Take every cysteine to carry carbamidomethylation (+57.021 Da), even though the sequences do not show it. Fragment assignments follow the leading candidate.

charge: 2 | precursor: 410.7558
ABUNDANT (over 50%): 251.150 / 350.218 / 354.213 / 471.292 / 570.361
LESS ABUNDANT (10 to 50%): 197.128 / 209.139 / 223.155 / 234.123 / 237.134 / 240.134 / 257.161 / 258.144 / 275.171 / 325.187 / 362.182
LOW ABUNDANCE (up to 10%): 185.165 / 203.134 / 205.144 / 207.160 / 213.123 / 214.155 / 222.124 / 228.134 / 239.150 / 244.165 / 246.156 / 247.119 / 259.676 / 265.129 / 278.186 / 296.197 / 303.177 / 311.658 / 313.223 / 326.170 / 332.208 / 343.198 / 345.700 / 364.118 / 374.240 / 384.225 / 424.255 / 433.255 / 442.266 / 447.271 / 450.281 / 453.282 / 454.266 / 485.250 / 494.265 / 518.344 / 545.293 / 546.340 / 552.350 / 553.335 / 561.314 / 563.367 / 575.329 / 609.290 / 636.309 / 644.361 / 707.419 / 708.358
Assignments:
275.171	y2
374.240	y3
471.292	y4
570.361	y5
707.419	y6
354.213	y6++
251.150	b2
350.218	b3
447.271	b4
546.340	b5
257.161	y2-H2O
258.144	y2-NH3
453.282	y4-H2O
454.266	y4-NH3
553.335	y5-NH3
345.700	y6-NH3++
332.208	b3-H2O
223.155	a2
518.344	a5
197.128	int. VP
209.139	int. HV-CO
228.134	int. VQ
237.134	int. HV
296.197	int. VPV
325.187	int. PVQ
424.255	int. VPVQ
433.255	int. HVPV
First choice: IHVPVQK (99%)
Modified residues: none; Molecular formula: C38H65N11O9; Monoisotopic mass: 819.4967 Da; Intensity explained: 82%; Bond coverage: 5 of 6; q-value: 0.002; Protein match: NADH dehydrogenase [ubiquinone] iron-sulfur protein 4, mitochondrial (CTHT_0039340, G0S3Y7); Taxon: Chaetomium thermophilum; Neutral mass: 819.497 Da

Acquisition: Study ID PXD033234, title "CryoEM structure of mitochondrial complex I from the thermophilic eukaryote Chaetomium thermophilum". Organism of origin: Thermochaetoides thermophila. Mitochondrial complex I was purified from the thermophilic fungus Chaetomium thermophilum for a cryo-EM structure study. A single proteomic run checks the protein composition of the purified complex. Recorded for this sample: material: purified mitochondrial complex I. Proteins were subjected to digestion with trypsin. For these measurements the instrument was Orbitrap Fusion Lumos and fragmentation was done by HCD.